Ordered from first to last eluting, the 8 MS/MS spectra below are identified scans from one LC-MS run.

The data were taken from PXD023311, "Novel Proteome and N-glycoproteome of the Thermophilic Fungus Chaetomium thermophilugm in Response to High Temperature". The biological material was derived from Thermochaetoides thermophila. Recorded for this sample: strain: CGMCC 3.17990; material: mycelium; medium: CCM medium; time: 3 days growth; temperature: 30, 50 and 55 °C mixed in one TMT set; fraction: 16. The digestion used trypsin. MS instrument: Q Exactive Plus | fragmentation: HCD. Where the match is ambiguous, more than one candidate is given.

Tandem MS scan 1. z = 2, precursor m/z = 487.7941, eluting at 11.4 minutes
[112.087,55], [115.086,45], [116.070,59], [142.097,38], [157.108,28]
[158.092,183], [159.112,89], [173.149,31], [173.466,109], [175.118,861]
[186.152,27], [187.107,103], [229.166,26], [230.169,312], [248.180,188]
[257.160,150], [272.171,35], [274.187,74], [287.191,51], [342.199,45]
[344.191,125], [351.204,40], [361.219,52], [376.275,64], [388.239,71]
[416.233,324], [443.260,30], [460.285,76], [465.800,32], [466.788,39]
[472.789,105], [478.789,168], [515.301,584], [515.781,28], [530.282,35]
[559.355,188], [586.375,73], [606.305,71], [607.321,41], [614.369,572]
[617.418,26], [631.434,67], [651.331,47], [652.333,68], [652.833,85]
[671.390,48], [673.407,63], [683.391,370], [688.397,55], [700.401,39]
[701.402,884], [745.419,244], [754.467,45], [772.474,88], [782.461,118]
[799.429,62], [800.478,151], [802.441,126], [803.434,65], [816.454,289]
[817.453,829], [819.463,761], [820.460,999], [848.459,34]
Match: (tmt)-GEVVSVR (very high, 99%)
Precursor mass error: -2.3 ppm
Backbone bonds with an ion: 6 of 6
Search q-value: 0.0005
Protein: MIF4G domain-containing protein (CTHT_0071550, G0SFP0)
Taxon: Chaetomium thermophilum
Explained peaks: 175.118 is y1, 274.187 is y2, 361.219 is y3, 460.285 is y4, 559.355 is y5, 688.397 is y6, 287.191 is b1, 416.233 is b2, 515.301 is b3, 614.369 is b4, 701.402 is b5, 157.108 is y1-18, 158.092 is y1-17, 257.160 is y2-17, 344.191 is y3-17, 443.260 is y4-17, 683.391 is b5-18, 782.461 is b6-18, 388.239 is a2, 586.375 is a4, 673.407 is a5, 478.789 is precursor-18^2+, 159.112 is internal VS-28, 187.107 is internal VS, 112.087 is imm(R-17), 230.169 is cleaved tag

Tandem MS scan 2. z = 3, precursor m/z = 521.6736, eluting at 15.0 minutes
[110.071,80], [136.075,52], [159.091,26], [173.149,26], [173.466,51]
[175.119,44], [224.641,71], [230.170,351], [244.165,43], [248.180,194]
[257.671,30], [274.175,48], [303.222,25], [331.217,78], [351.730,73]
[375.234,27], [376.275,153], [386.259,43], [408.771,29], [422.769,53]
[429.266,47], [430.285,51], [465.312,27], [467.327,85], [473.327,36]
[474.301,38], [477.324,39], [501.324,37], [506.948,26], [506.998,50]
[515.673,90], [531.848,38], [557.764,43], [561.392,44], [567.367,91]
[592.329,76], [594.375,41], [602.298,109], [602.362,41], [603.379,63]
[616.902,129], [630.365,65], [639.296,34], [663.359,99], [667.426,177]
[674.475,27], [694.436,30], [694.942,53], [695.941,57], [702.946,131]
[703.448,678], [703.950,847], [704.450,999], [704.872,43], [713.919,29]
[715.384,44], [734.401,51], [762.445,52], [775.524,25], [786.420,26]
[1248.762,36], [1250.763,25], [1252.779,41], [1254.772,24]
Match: (tmt)-TVAESLK(tmt)K(tmt) (high, 90%)
Precursor mass error: -1.4 ppm
Backbone bonds with an ion: 5 of 7
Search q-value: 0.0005
Protein: Putative GTP binding protein (CTHT_0012160, G0S131)
Taxon: Chaetomium thermophilum
Explained peaks: 376.275 is y1, 467.327 is y4^2+, 531.848 is y5^2+, 567.367 is y6^2+, 616.902 is y7^2+, 331.217 is b1, 430.285 is b2, 501.324 is b3, 630.365 is b4, 594.375 is b7^2+, 303.222 is a1, 473.327 is a3, 515.673 is precursor-18^3+, 230.170 is cleaved tag

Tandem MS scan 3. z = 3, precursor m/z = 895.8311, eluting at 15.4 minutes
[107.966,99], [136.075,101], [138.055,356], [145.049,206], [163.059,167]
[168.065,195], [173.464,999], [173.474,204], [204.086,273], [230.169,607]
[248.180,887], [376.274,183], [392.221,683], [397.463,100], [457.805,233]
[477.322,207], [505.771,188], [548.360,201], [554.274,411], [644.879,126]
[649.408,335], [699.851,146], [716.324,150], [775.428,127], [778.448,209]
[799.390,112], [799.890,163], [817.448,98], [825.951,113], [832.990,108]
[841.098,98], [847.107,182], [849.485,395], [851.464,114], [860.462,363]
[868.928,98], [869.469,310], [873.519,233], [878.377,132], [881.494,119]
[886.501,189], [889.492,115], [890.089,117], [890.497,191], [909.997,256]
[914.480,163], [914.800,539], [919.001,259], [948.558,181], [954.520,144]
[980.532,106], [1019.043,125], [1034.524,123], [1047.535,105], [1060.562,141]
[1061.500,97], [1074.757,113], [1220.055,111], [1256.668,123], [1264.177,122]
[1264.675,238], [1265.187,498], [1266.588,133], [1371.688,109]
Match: (tmt)-VIK(tmt)DESASSSSTSVAETATK(tmt) (very high, 99%)
Precursor mass error: +1.0 ppm
Backbone bonds with an ion: 11 of 19
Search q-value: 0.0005
Protein: Calnexin-like protein (CTHT_0053590, G0SBH4)
Taxon: Chaetomium thermophilum
Explained peaks: 376.274 is y1, 477.322 is y2, 548.360 is y3, 649.408 is y4, 778.448 is y5, 849.485 is y6, 948.558 is y7, 457.805 is b4^2+, 644.879 is b8^2+, 775.428 is b11^2+, 825.951 is b12^2+, 869.469 is b13^2+, 919.001 is b14^2+, 954.520 is b15^2+, 1019.043 is b16^2+, 860.462 is b13-18^2+, 909.997 is b14-18^2+, 1060.562 is b17-18^2+, 230.169 is cleaved tag

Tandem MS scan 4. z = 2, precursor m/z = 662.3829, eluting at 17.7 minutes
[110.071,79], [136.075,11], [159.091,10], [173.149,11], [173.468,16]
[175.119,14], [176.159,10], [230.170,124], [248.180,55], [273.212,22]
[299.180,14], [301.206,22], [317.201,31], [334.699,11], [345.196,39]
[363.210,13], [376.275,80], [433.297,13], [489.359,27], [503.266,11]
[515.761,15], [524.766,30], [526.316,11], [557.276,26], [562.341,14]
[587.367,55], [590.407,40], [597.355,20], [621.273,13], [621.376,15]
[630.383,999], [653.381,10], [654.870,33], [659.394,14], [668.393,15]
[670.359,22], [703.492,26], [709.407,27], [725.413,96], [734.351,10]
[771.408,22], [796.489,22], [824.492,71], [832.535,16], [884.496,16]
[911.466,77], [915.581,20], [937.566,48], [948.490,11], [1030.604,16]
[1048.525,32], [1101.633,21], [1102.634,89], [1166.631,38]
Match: (tmt)-DM(ox)EITIK(tmt) (high, 90%)
Precursor mass error: -0.7 ppm
Backbone bonds with an ion: 6 of 6
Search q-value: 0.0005
Protein: Uncharacterized protein (CTHT_0045800, G0S9G5)
Taxon: Chaetomium thermophilum
Explained peaks: 376.275 is y1, 489.359 is y2, 590.407 is y3, 703.492 is y4, 832.535 is y5, 345.196 is b1, 621.273 is b3, 734.351 is b4, 948.490 is b6, 557.276 is b3-64, 670.359 is b4-64, 771.408 is b5-64, 884.496 is b6-64, 317.201 is a1, 630.383 is precursor-64^2+, 653.381 is precursor-18^2+, 230.170 is cleaved tag

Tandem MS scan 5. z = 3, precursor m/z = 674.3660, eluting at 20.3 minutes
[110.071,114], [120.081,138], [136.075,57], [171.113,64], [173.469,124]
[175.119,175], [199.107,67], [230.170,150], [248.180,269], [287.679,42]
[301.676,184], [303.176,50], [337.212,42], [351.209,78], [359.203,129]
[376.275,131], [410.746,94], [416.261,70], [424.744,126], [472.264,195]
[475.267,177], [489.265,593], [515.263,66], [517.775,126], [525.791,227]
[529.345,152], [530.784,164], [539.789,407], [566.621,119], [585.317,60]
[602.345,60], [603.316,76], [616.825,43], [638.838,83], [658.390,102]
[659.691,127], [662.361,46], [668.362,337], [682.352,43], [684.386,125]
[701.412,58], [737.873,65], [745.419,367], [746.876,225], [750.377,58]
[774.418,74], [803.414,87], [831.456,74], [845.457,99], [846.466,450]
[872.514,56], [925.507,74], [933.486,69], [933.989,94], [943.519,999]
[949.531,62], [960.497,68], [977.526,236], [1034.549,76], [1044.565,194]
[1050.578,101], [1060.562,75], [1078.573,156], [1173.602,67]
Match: (tmt)-RSEVFETPTSEILQR (very high, 99%)
Precursor mass error: -1.5 ppm
Backbone bonds with an ion: 12 of 14
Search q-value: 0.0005
Protein: Carboxymuconolactone decarboxylase-like domain-containing protein (CTHT_0068010, G0SGY5)
Taxon: Chaetomium thermophilum
Explained peaks: 175.119 is y1, 303.176 is y2, 416.261 is y3, 529.345 is y4, 658.390 is y5, 745.419 is y6, 846.466 is y7, 943.519 is y8, 472.264 is y8^2+, 1044.565 is y9, 1173.602 is y10, 602.345 is b3, 301.676 is b3^2+, 701.412 is b4, 351.209 is b4^2+, 424.744 is b5^2+, 977.526 is b6, 489.265 is b6^2+, 1078.573 is b7, 539.789 is b7^2+, 638.838 is b9^2+, 682.352 is b10^2+, 746.876 is b11^2+, 803.414 is b12^2+, 925.507 is y8-18, 585.317 is b3-17, 684.386 is b4-17, 831.456 is b5-17, 960.497 is b6-17, 1060.562 is b7-18, 530.784 is b7-18^2+, 737.873 is b11-18^2+, 949.531 is a6, 1050.578 is a7, 668.362 is precursor-18^3+, 171.113 is internal TP-28, 199.107 is internal TP, 120.081 is imm(F), 230.170 is cleaved tag

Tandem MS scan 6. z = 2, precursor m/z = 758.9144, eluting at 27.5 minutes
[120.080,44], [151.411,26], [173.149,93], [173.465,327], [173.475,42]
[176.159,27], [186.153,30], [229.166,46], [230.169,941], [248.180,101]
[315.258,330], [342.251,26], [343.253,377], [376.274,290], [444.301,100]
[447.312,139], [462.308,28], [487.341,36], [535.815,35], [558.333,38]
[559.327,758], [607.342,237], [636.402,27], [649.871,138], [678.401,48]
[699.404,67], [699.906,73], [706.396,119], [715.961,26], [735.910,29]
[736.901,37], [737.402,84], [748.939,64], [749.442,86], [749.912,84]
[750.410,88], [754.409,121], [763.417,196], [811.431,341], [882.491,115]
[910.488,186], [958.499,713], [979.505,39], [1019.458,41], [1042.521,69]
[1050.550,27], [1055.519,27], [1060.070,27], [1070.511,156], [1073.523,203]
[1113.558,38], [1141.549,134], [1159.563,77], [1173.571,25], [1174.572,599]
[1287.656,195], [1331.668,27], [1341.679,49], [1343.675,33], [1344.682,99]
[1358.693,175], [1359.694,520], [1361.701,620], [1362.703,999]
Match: (tmt)-ITDFGFC(cam)AK(tmt) (very high, 99%)
Precursor mass error: -1.2 ppm
Backbone bonds with an ion: 8 of 8
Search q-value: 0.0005
Protein: non-specific serine/threonine protein kinase (CTHT_0023350, G0S4S4)
Taxon: Chaetomium thermophilum
Explained peaks: 376.274 is y1, 447.312 is y2, 607.342 is y3, 754.409 is y4, 811.431 is y5, 958.499 is y6, 1073.523 is y7, 1174.572 is y8, 343.253 is b1, 444.301 is b2, 559.327 is b3, 706.396 is b4, 763.417 is b5, 910.488 is b6, 1070.511 is b7, 1141.549 is b8, 1055.519 is y7-18, 315.258 is a1, 678.401 is a4, 882.491 is a6, 1042.521 is a7, 1113.558 is a8, 749.912 is precursor-18^2+, 120.080 is imm(F), 230.169 is cleaved tag, 750.410 is precursor-18^2+ isotope

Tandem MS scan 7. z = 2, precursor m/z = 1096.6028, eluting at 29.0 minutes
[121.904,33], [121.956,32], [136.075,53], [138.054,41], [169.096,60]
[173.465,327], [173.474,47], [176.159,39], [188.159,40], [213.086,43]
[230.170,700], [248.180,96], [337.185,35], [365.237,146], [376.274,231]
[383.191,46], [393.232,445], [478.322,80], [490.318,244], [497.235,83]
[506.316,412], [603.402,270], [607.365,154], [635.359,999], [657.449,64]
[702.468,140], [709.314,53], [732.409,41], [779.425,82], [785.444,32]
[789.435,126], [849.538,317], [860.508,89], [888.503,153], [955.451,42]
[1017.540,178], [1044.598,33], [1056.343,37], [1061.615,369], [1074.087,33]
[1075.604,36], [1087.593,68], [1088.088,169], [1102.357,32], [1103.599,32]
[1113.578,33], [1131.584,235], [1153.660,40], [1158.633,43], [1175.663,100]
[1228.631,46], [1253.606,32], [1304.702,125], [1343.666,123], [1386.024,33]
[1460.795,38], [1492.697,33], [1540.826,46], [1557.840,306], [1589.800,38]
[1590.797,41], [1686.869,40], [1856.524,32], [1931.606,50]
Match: (tmt)-YLEPGVENPDFVLNK(tmt) (very high, 99%)
Precursor mass error: -0.9 ppm
Backbone bonds with an ion: 14 of 14
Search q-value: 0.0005
Protein: 3-isopropylmalate dehydratase (CTHT_0030240, G0S3Q4)
Taxon: Chaetomium thermophilum
Explained peaks: 376.274 is y1, 490.318 is y2, 603.402 is y3, 702.468 is y4, 849.538 is y5, 1061.615 is y7, 1175.663 is y8, 1304.702 is y9, 1460.795 is y11, 1557.840 is y12, 779.425 is y12^2+, 1686.869 is y13, 393.232 is b1, 506.316 is b2, 635.359 is b3, 732.409 is b4, 789.435 is b5, 888.503 is b6, 1017.540 is b7, 1131.584 is b8, 1228.631 is b9, 1343.666 is b10, 1589.800 is b12, 1044.598 is y7-17, 1158.633 is y8-17, 1540.826 is y12-17, 1113.578 is b8-18, 365.237 is a1, 478.322 is a2, 607.365 is a3, 860.508 is a6, 1087.593 is precursor-18^2+, 1088.088 is precursor-17^2+, 213.086 is internal PD, 383.191 is internal EPGV, 497.235 is internal PGVEN, 136.075 is imm(Y), 230.170 is cleaved tag, 1590.797 is b12 isotope

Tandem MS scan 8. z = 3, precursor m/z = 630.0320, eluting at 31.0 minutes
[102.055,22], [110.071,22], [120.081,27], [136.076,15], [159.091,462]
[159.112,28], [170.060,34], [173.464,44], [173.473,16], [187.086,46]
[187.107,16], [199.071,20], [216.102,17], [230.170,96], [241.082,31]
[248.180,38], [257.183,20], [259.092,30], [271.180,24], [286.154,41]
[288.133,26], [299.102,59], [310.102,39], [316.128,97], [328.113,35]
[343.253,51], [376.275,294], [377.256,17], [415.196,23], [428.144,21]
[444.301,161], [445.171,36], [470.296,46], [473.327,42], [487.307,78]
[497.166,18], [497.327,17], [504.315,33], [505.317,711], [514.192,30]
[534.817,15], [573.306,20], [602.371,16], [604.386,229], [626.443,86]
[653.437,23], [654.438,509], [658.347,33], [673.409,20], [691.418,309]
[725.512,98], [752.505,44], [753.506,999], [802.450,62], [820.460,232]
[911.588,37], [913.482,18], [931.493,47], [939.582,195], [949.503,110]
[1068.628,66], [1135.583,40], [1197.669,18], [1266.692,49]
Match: (tmt)-LTPIVWEESVEK(tmt) (very high, 99%)
Precursor mass error: -0.9 ppm
Backbone bonds with an ion: 10 of 11
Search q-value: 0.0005
Protein: Beta-hexosaminidase (CTHT_0057690, G0SCL8)
Taxon: Chaetomium thermophilum
Explained peaks: 376.275 is y1, 505.317 is y2, 604.386 is y3, 691.418 is y4, 820.460 is y5, 949.503 is y6, 1135.583 is y7, 343.253 is b1, 444.301 is b2, 654.438 is b4, 753.506 is b5, 939.582 is b6, 1068.628 is b7, 1197.669 is b8, 487.307 is y2-18, 673.409 is y4-18, 802.450 is y5-18, 931.493 is y6-18, 1266.692 is b9-18, 626.443 is a4, 725.512 is a5, 911.588 is a6, 159.112 is internal SV-28, 187.107 is internal SV, 241.082 is internal EE-18, 259.092 is internal EE, 286.154 is internal VW, 288.133 is internal WE-28, 316.128 is internal WE, 415.196 is internal VWE, 445.171 is internal WEE, 102.055 is imm(E), 159.091 is imm(W), 230.170 is cleaved tag